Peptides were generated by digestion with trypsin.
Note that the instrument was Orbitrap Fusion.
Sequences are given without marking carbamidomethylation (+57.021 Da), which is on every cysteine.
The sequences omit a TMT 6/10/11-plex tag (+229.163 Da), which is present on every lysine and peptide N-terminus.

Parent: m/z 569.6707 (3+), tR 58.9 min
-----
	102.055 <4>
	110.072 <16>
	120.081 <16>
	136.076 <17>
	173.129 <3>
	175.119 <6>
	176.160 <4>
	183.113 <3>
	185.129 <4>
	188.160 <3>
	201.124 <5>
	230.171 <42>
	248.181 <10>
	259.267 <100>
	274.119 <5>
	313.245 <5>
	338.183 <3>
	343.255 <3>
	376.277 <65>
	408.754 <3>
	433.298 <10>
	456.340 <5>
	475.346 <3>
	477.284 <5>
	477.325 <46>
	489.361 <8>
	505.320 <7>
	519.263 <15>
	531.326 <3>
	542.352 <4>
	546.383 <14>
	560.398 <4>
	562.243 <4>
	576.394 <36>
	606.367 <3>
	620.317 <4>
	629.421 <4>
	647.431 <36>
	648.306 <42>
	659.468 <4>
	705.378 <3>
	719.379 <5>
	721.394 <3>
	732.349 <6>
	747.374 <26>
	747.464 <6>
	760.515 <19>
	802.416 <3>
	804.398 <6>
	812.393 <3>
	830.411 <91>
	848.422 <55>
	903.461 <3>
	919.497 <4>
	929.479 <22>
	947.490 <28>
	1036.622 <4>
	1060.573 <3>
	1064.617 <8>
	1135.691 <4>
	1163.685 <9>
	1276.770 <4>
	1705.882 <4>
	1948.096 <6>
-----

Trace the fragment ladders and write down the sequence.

Precursor m/z 569.6707, charge 3+, neutral mass 1705.990 Da.

Beginning at water plus a proton (19.018), read the y ions from the C-terminus:
y1 376.277: +357.259 = K(+229.16)
y2 477.325: +101.048 = T
y3 576.394: +99.069 = V
y4 647.431: +71.037 = A
y5 760.515: +113.084 = L/I
Last y ion to MH+: 946.48 = an unassigned stretch

From the N-terminus, the b series, with one proton (1.007) as its origin:
b ion 519.263: +518.256 = possibly C(+57.02) + E, after taking off the terminal +229.16
b ion 648.306: +129.043 = E
b ion 747.374: +99.068 = V
b ion 848.422: +101.048 = T
b ion 947.490: +99.068 = V
b ion 1060.573: +113.083 = L/I

These steps get as far as <gap 518.256>EVTVLAVTK, leaving the gaps open. L = Leu or Ile.

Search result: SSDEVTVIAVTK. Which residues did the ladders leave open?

(tmt)-SSD weighs 518.254, for the gap of 518.256.
The whole peptide comes to 1705.987 Da, against 1705.990 measured.

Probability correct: 99%
Fragment matches:
m/z 102.055: imm E
m/z 173.129: int VT-CO
m/z 183.113: int VT-H2O
m/z 185.129: int IA
m/z 201.124: int VT
m/z 230.171: whole tag
m/z 376.277: y1
m/z 477.325: y2
m/z 519.263: b3
m/z 576.394: y3
m/z 629.421: y4-H2O
m/z 647.431: y4
m/z 648.306: b4
m/z 719.379: a5
m/z 747.374: b5
m/z 760.515: y5
m/z 830.411: b6-H2O
m/z 848.422: b6
m/z 919.497: a7
m/z 929.479: b7-H2O
m/z 947.490: b7
m/z 1060.573: b8